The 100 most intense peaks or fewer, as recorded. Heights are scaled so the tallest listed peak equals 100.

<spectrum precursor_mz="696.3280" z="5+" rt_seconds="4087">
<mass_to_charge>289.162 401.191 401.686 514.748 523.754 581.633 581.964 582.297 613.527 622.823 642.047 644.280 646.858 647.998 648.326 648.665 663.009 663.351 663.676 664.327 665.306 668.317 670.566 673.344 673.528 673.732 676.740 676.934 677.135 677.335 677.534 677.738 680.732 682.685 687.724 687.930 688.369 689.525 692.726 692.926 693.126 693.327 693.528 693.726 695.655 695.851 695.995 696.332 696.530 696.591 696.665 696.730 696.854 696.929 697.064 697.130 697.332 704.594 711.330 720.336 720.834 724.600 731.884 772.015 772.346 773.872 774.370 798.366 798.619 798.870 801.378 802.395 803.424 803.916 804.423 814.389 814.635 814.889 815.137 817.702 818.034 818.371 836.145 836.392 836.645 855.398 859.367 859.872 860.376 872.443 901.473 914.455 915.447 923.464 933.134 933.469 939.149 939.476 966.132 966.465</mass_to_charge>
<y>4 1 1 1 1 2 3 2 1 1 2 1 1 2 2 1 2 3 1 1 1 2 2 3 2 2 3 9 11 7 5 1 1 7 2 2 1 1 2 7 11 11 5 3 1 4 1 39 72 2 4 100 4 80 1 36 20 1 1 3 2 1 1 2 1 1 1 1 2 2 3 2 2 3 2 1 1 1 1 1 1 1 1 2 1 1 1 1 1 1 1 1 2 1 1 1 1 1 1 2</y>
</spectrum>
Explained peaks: y2 (289.162) | y5 (664.327) | y6 (801.378) | y6 2+ (401.191) | y7 (914.455) | y14 2+ (803.424) | y15 3+ (581.633) | b22 3+ (772.015) | b23 3+ (817.702) | b24 3+ (855.398) | b14-H3PO4 2+ (720.336) | b16-H2O 2+ (859.367) | parent-H3PO4 5+ (676.740) | parent-H2O 5+ (692.726) | parent-NH3 5+ (692.926) | parent 5+ (696.332) | y15 3+ iso1 (581.964) | y15 3+ iso2 (582.297) | parent-NH3 5+ iso1 (693.126) | parent-NH3 5+ iso2 (693.327) | parent-NH3 5+ iso3 (693.528) | parent 5+ iso1 (696.530) | parent 5+ iso2 (696.730) | parent 5+ iso3 (696.929) | b14-H3PO4 2+ iso1 (720.834) | b22 3+ iso1 (772.346) | b23 3+ iso1 (818.034) | b23 3+ iso2 (818.371) | b16-H2O 2+ iso1 (859.872) | b16-H2O 2+ iso2 (860.376)
Sequence: HSGSNT[Phospho]PFSSRPTTPTHGSSPIHLLHNFNNR (speculative); else HS[Phospho]GSNTPFSSRPTTPTHGSSPIHLLHNFNNR (speculative); else HSGS[Phospho]NTPFSSRPTTPTHGSSPIHLLHNFNNR (speculative)
Too few site-determining ions to place the modification firmly.
Observed mass: 3476.604 Da

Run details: Organism: Arabidopsis thaliana. Sample conditions: strain: Col-0; genotype: wild type; material: shoot; treatment: abscisic acid (ABA); dose: 50 µM; time: 90 min; extract: phosphopeptide enrichment (HAMMOC). The peptides come from proteins digested with trypsin. The spectra come from Q Exactive, and fragmentation was by HCD.